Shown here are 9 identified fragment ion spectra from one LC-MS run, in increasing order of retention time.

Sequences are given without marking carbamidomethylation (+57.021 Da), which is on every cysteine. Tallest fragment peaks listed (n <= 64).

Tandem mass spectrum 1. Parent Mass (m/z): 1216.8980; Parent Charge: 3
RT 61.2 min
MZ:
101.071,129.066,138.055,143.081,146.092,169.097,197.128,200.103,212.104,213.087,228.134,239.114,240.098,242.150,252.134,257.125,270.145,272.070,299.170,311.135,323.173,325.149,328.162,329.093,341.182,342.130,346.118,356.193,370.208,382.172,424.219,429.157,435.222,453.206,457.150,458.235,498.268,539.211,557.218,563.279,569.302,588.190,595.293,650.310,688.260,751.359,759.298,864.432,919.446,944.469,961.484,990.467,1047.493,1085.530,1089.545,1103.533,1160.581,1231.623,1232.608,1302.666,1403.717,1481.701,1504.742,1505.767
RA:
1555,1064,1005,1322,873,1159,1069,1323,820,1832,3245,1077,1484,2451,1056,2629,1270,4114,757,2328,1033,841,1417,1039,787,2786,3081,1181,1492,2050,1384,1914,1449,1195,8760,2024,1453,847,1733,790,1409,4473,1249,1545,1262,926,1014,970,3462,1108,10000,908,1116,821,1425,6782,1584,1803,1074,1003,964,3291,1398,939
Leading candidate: AAVQQAPDESQMAQTPDGTQLPSGHPSPATSQGSGSK (fairly confident)
Order not shown by the fragments: P7-L21, P22-H25, P26-S27, P28-A29, G33-K37
Peaks accounted for: y5 at 435.222; y6 at 563.279; y7 at 650.310; y8 at 751.359; y10 at 919.446; y12 at 1103.533; y16 at 1481.701; b2 at 143.081; b3 at 242.150; b4 at 370.208; b5 at 498.268; b6 at 569.302; y12-H2O at 1085.530; internal PAT-H2O at 252.134; internal PAT at 270.145; internal AVQ at 299.170; internal QQA at 328.162; internal PDE at 342.130; internal VQQ at 356.193; internal PDESQ at 557.218; internal PDESQM at 688.260; Imm-Q at 101.071

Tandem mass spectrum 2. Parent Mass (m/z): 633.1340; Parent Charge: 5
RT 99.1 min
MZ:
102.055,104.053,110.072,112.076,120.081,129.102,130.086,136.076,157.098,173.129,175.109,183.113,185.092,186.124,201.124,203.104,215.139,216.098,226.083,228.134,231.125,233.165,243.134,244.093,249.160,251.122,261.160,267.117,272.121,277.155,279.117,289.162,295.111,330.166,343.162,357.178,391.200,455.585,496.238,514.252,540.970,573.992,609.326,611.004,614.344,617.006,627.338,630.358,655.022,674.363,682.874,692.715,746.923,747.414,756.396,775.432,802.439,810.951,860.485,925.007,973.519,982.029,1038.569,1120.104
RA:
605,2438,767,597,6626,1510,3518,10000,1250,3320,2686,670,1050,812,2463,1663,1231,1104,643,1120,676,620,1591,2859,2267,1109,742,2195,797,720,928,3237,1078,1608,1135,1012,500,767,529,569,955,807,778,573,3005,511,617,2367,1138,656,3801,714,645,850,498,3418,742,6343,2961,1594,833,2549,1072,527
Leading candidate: TTSLELFMYLNEVAGKHGVGRIDIVENR (fairly confident)
Order not shown by the fragments: S3-M8, G18-D23, I24-E26, N27-R28
Peaks accounted for: y2 at 289.162; y5 at 630.358; y11^2 at 614.344; y12^2 at 682.874; y12^3 at 455.585; y13^2 at 746.923; y14^2 at 775.432; y15^2 at 810.951; y15^3 at 540.970; y16^2 at 860.485; y16^3 at 573.992; y17^2 at 925.007; y17^3 at 617.006; y18^2 at 982.029; y18^3 at 655.022; y19^2 at 1038.569; y19^3 at 692.715; y20^2 at 1120.104; b2 at 203.104; y12-NH3^2 at 674.363; y15-NH3^2 at 802.439; y18-NH3^2 at 973.519; b2-H2O at 185.092; b3-H2O at 272.121; b5-H2O at 514.252; b6-H2O at 627.338; a2 at 175.109; internal GV-CO at 129.102; internal GV at 157.098; internal SL-CO at 173.129; internal SL-H2O at 183.113; internal GK at 186.124; internal SL at 201.124; internal LE-CO at 215.139; internal NE-CO at 216.098; internal NE-H2O at 226.083; internal LN at 228.134; internal LF-CO at 233.165; internal LE at 243.134; internal NE at 244.093; internal YL-CO at 249.160; internal FM-CO at 251.122; internal LF at 261.160; internal MY-CO at 267.117; internal YL at 277.155; internal FM at 279.117; internal MY at 295.111; internal SLE at 330.166; internal NEV at 343.162; internal LNE at 357.178; internal YLN at 391.200; Imm-E at 102.055; Imm-M at 104.053; Imm-H at 110.072; Imm-F at 120.081; Imm-Y at 136.076

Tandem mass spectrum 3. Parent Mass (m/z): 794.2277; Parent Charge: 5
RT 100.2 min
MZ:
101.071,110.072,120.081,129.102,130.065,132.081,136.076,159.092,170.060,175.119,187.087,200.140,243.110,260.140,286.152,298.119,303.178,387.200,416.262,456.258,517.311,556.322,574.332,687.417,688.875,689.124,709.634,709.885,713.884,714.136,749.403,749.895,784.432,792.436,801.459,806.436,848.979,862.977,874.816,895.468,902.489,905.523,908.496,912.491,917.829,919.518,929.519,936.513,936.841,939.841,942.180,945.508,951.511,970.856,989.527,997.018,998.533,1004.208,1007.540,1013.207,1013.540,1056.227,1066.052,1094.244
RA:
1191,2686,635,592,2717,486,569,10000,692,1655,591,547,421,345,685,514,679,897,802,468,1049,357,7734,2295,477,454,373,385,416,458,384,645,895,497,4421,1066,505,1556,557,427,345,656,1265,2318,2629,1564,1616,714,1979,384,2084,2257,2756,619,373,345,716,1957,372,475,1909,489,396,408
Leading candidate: ETRPGSGQPVRFSVLLLHGIRFSSETWQNLGTLQR (confident)
Order not shown by the fragments: E1-R3, P4-V14, G19-S24
Peaks accounted for: y1 at 175.119; y2 at 303.178; y3 at 416.262; y4 at 517.311; y5 at 574.332; y6 at 687.417; y7 at 801.459; y8 at 929.519; y17^2 at 997.018; b3 at 387.200; b14^2 at 749.895; b15^2 at 806.436; b16^2 at 862.977; b17^2 at 919.518; b24^3 at 874.816; b25^3 at 917.829; b26^3 at 951.511; b27^3 at 1013.540; b28^3 at 1056.227; b29^3 at 1094.244; y2-NH3 at 286.152; y5-H2O at 556.322; y7-NH3 at 784.432; y8-NH3 at 912.491; y8-H2O^2 at 456.258; internal QN at 243.110; Imm-Q at 101.071; Imm-H at 110.072; Imm-F at 120.081; Imm-W at 159.092

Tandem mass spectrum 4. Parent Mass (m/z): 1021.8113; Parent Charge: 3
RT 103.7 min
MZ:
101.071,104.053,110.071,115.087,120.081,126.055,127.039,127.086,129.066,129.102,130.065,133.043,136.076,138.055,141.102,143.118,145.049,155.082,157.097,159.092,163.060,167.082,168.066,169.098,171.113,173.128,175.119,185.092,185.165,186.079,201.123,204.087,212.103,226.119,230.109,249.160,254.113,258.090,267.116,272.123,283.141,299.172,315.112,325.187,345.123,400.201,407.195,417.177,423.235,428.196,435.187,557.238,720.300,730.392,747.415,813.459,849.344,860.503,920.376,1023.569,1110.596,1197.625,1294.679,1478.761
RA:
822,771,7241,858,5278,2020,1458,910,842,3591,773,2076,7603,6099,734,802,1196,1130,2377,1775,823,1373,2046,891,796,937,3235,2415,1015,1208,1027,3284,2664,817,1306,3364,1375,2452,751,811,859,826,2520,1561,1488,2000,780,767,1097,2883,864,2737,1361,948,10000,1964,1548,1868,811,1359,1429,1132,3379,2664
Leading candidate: YIPCGIEYEATQCPSPSSYIPNLFTR (fairly confident)
Order not shown by the fragments: Y1-C13, P14-S15, P21-L23, F24-T25
Peaks accounted for: y1 at 175.119; y3 at 423.235; y6 at 747.415; y7 at 860.503; y8 at 1023.569; y9 at 1110.596; y10 at 1197.625; y11 at 1294.679; y13 at 1478.761; y6-NH3 at 730.392; a2 at 249.160; internal SPS-H2O at 254.113; internal SPS at 272.123; internal PCG at 315.112; internal IPN at 325.187; internal CPS at 345.123; internal IPCG at 428.196; internal PSSY at 435.187; internal PCGIE at 557.238; internal PCGIEY at 720.300; Imm-Q at 101.071; Imm-F at 120.081; Imm-C(cam) at 133.043; Imm-Y at 136.076

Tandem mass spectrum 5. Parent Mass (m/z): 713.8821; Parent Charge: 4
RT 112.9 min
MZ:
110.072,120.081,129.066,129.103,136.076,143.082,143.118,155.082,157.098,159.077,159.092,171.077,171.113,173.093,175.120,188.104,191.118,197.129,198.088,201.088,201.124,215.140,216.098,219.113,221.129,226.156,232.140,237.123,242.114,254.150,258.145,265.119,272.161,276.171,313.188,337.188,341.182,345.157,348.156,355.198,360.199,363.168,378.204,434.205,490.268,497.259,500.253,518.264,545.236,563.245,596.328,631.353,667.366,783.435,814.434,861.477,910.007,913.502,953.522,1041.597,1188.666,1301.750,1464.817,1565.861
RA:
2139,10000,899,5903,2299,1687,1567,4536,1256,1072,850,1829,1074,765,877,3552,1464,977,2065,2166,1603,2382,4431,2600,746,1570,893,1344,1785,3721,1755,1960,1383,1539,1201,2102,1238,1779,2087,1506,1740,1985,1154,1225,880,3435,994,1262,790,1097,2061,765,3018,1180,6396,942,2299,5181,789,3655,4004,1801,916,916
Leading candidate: NTFAEITGLSPGVTYLFKVFAVHQGR (confident)
Order not shown by the fragments: N1-T2, I6-L9, G12-V13
Peaks accounted for: y1 at 175.120; y2 at 232.140; y3 at 360.199; y4 at 497.259; y5 at 596.328; y6 at 667.366; y7 at 814.434; y8 at 913.502; y9 at 1041.597; y10 at 1188.666; y11 at 1301.750; y12 at 1464.817; y13 at 1565.861; y13^2 at 783.435; y15^2 at 861.477; y16^2 at 910.007; y17^2 at 953.522; b2 at 216.098; b3 at 363.168; b4 at 434.205; b5 at 563.245; b2-H2O at 198.088; b3-H2O at 345.157; b5-H2O at 545.236; a2 at 188.104; internal GV-CO at 129.103; internal GL-CO at 143.118; internal PG at 155.082; internal GV at 157.098; internal TG at 159.077; internal GL at 171.113; internal AE-CO at 173.093; internal FA-CO at 191.118; internal IT-H2O at 197.129; internal AE at 201.088; internal LS at 201.124; internal IT at 215.140; internal FA at 219.113; internal TY-CO at 237.123; internal SPG at 242.114; internal PGV at 254.150; internal GLS at 258.145; internal TY at 265.119; internal ITG at 272.161; internal FK at 276.171; internal SPGV at 341.182; internal FAE at 348.156; internal GLSP at 355.198; internal TYL at 378.204; internal PGVTY at 518.264; Imm-H at 110.072; Imm-F at 120.081; Imm-Y at 136.076

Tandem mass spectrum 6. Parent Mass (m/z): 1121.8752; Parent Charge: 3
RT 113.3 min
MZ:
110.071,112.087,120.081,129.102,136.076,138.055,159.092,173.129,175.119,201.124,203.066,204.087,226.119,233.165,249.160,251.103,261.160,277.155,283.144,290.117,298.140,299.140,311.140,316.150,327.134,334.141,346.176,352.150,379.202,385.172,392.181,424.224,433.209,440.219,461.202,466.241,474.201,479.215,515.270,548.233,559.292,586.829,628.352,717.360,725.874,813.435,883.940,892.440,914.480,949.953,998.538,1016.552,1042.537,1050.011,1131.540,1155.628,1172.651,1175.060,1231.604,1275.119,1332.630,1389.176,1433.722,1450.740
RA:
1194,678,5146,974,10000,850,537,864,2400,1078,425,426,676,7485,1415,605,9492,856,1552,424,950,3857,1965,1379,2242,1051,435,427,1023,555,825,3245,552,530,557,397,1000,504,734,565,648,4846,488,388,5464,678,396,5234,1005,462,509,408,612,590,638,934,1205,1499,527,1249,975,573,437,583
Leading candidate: IFYYIDSLSYTVDAFDYDLQTGQISNRR (confident)
Order not shown by the fragments: I1-F2, T11-V12, A14-D16, Y17-D18, L19-R27
Peaks accounted for: y1 at 175.119; y10 at 1172.651; y10^2 at 586.829; y12 at 1450.740; y12^2 at 725.874; y15^2 at 892.440; y16^2 at 949.953; y18^2 at 1050.011; y19^2 at 1131.540; y20^2 at 1175.060; y21^2 at 1231.604; y22^2 at 1275.119; y23^2 at 1332.630; y24^2 at 1389.176; b2 at 261.160; b3 at 424.224; y4-NH3 at 515.270; y5-NH3 at 628.352; y7-NH3 at 813.435; y8-NH3 at 914.480; y9-NH3 at 1042.537; y10-NH3 at 1155.628; y12-NH3 at 1433.722; y12-NH3^2 at 717.360; a2 at 233.165; internal SL-CO at 173.129; internal SL at 201.124; internal DS at 203.066; internal YI-CO at 249.160; internal SY at 251.103; internal YI at 277.155; internal FY-CO at 283.144; internal IDS-H2O at 298.140; internal YY-CO at 299.140; internal FY at 311.140; internal IDS at 316.150; internal YY at 327.134; internal DAF at 334.141; internal SYT at 352.150; internal YID at 392.181; internal VDAF at 433.209; internal YYI at 440.219; internal FYY at 474.201; internal YIDS at 479.215; Imm-R-NH3 at 112.087; Imm-F at 120.081; Imm-Y at 136.076

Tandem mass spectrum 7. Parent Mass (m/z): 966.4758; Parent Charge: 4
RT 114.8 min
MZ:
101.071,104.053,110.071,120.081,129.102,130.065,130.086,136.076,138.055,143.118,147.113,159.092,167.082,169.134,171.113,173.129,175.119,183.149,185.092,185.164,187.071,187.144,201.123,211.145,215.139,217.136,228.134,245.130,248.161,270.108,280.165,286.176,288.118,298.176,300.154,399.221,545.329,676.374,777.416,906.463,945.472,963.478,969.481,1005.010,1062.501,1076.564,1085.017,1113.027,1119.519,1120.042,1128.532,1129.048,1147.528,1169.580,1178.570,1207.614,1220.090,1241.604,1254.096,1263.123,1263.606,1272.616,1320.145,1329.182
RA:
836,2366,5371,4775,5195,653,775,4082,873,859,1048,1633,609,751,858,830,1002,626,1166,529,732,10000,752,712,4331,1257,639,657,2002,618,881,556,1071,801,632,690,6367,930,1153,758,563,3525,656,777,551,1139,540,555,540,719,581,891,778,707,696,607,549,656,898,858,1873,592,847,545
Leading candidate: TLADAEGDVFRGLQVVEHACSVTSLMLGETMPSITK (fairly confident)
Order not shown by the fragments: T1-L2, D4-H18, V22-L25, P32-I34
Peaks accounted for: y1 at 147.113; y2 at 248.161; y5 at 545.329; y6 at 676.374; y7 at 777.416; y8 at 906.463; y9 at 963.478; y10 at 1076.564; y11 at 1207.614; b2 at 215.139; b3 at 286.176; b18^2 at 969.481; b19^2 at 1005.010; b20^2 at 1085.017; b21^2 at 1128.532; y1-H2O at 129.102; y1-NH3 at 130.086; y9-H2O at 945.472; b21-H2O^2 at 1119.519; b23-NH3^2 at 1220.090; b24-H2O^2 at 1263.123; b24-NH3^2 at 1263.606; b25-NH3^2 at 1320.145; a2 at 187.144; internal GL-CO at 143.118; internal PS-H2O at 167.082; internal GL at 171.113; internal VT-CO at 173.129; internal PS at 185.092; internal AD at 187.071; internal VT at 201.123; internal LM-CO at 217.136; internal QV at 228.134; internal LM at 245.130; internal GET-H2O at 270.108; internal PSI-H2O at 280.165; internal GET at 288.118; internal PSI at 298.176; internal LAD at 300.154; internal PSIT at 399.221; Imm-Q at 101.071; Imm-M at 104.053; Imm-H at 110.071; Imm-F at 120.081

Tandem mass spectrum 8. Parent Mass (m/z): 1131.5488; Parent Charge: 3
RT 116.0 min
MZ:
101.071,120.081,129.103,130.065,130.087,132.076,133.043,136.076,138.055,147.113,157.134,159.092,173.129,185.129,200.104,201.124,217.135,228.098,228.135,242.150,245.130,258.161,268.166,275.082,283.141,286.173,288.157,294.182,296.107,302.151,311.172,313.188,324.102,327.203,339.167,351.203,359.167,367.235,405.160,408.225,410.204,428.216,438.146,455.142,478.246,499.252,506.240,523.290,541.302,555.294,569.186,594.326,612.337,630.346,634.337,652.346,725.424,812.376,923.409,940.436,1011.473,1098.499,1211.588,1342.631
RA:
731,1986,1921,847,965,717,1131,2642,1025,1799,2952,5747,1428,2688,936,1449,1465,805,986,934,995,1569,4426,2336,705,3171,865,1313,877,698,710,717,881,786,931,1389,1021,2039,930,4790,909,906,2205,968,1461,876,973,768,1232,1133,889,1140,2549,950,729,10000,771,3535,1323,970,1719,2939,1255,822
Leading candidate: AITVSSALQAGVVWVNCYMMLSAQCPFGGFK (confident)
Order not shown by the fragments: A1-I2, V4-A7, L8-M19
Peaks accounted for: y1 at 147.113; y2 at 294.182; y3 at 351.203; y4 at 408.225; y5 at 555.294; y6 at 652.346; y7 at 812.376; y8 at 940.436; y9 at 1011.473; y9^2 at 506.240; y10 at 1098.499; y11 at 1211.588; y12 at 1342.631; b2 at 185.129; b3 at 286.173; b7 at 630.346; y1-H2O at 129.103; y1-NH3 at 130.087; y8-NH3 at 923.409; b3-H2O at 268.166; b4-H2O at 367.235; b6-H2O at 541.302; b7-H2O at 612.337; b8-H2O at 725.424; a2 at 157.134; internal TV-CO at 173.129; internal QA at 200.104; internal TV at 201.124; internal PF-CO at 217.135; internal AGV at 228.135; internal LQ at 242.150; internal PF at 245.130; internal NC at 275.082; internal TVS at 288.157; internal CY-CO at 296.107; internal PFG at 302.151; internal ALQ at 313.188; internal CY at 324.102; internal AGVV at 327.203; internal CPF at 405.160; internal NCY at 438.146; internal CYM at 455.142; internal NCYM at 569.186; Imm-Q at 101.071; Imm-F at 120.081; Imm-C(cam) at 133.043; Imm-Y at 136.076; Imm-W at 159.092

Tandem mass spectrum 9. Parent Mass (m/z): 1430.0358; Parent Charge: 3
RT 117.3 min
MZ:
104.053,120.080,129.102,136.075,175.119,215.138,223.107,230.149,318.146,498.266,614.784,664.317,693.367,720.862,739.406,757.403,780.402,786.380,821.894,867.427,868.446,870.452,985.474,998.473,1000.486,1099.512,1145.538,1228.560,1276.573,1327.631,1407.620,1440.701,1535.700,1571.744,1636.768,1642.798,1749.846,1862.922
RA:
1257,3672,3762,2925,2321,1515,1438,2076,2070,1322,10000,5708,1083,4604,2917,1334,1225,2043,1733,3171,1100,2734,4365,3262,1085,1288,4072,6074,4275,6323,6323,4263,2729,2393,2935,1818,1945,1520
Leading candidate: [Acetyl]-ADLRQLMDNEVLMAFTSYATIILTKMMFMSSATAFQR (confident)
Order not shown by the fragments: A1-R4, Q5-L6, F15-I21, A32-Q36
Peaks accounted for: y1 at 175.119; y6 at 693.367; y7 at 780.402; y8 at 867.427; y9 at 998.473; y10 at 1145.538; y11 at 1276.573; y12 at 1407.620; y13 at 1535.700; y14 at 1636.768; y15 at 1749.846; y16 at 1862.922; b4 at 498.266; b6 at 739.406; b7 at 870.452; b8 at 985.474; b9 at 1099.512; b10 at 1228.560; b10^2 at 614.784; b11 at 1327.631; b11^2 at 664.317; b12 at 1440.701; b12^2 at 720.862; b13 at 1571.744; b13^2 at 786.380; b14 at 1642.798; b14^2 at 821.894; internal TI at 215.138; internal TK at 230.149; Imm-M at 104.053; Imm-F at 120.080; Imm-Y at 136.075

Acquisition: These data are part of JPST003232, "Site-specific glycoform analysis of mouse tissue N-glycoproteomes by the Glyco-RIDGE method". This one is from Mus musculus. Recorded for this sample: material: liver. Protease used: trypsin. Recorded on LTQ Orbitrap Velos.